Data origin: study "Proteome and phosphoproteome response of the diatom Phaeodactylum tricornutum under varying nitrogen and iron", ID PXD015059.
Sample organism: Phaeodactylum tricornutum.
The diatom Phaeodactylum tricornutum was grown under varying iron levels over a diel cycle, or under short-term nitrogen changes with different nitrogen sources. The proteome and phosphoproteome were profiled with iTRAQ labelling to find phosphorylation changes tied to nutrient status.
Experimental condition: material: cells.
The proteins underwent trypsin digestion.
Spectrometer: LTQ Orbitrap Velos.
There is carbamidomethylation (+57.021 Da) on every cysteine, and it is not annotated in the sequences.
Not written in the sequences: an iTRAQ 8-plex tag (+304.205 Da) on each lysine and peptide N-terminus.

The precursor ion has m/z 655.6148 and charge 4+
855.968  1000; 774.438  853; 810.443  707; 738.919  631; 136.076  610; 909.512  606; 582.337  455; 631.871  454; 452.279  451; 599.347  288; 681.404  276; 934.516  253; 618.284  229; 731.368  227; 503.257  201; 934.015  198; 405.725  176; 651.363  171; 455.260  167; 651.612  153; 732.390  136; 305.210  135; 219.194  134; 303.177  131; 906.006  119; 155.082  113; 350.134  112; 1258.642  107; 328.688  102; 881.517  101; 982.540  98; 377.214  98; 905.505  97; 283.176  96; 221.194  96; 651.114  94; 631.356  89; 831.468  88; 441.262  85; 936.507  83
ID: FFGPGVYADVVKIDAEQR (confident)
Monoisotopic mass: 2618.4318 Da | Backbone bonds with an ion: 15 of 17 | Order not fixed by the main ion series: A15-E16, Q17-R18
Annotation: {"136.076": "Imm-Y", "155.082": "int(GP)", "303.177": "y2", "305.210": "cleaved tag", "350.134": "int(YAD)", "452.279": "b1", "503.257": "y4", "582.337": "y7 2+", "599.347": "b2", "618.284": "y5", "631.871": "y8 2+", "651.114": "p-H2O 4+", "651.363": "p-NH3 4+", "651.612": "p-NH3 4+ M+1", "681.404": "y9 2+", "731.368": "y6", "738.919": "y10 2+", "774.438": "y11 2+", "810.443": "b5", "855.968": "y12 2+", "881.517": "a6", "905.505": "y13 2+", "906.006": "y13 2+ M+1", "909.512": "b6", "934.015": "y14 2+", "934.516": "y14 2+ M+1", "982.540": "y15 2+", "1258.642": "b9"}